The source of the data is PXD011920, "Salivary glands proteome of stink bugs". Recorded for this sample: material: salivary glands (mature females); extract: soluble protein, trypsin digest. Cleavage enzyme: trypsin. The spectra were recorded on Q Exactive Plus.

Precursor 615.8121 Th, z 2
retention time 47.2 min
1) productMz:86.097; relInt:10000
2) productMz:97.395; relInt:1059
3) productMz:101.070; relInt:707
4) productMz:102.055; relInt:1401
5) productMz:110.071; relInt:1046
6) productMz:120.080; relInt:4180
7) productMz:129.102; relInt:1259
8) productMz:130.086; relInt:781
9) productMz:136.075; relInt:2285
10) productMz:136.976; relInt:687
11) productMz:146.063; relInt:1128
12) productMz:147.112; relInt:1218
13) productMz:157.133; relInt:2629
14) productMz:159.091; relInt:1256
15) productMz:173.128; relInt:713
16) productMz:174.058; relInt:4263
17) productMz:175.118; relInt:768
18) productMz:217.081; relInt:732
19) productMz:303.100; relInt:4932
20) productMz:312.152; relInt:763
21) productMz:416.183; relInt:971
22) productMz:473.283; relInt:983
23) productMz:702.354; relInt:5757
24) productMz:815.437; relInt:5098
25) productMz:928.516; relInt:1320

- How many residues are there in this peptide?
  10 amino acid residues.

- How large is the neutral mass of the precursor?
  From (m/z − 1.00728) × 2 we get 1229.610 Da.

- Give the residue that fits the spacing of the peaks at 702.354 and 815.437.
  The residue matching the gap of 113.083 is leucine or isoleucine (L/I), residue mass 113.084.

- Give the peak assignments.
    175.118 y1
  473.283 y4
  702.354 y6
  815.437 y7
  928.516 y8
  174.058 b1
  303.100 b2
  416.183 b3
  146.063 a1
  86.097 Imm-L/I
  101.070 Imm-Q
  102.055 Imm-E

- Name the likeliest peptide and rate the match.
  [+42.0106]-MELLNDQGLR - 99%

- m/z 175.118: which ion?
  The peak at m/z 175.118 is assigned to y1, which represents the last residue (R), charge 1+.

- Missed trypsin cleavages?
  Zero missed sites.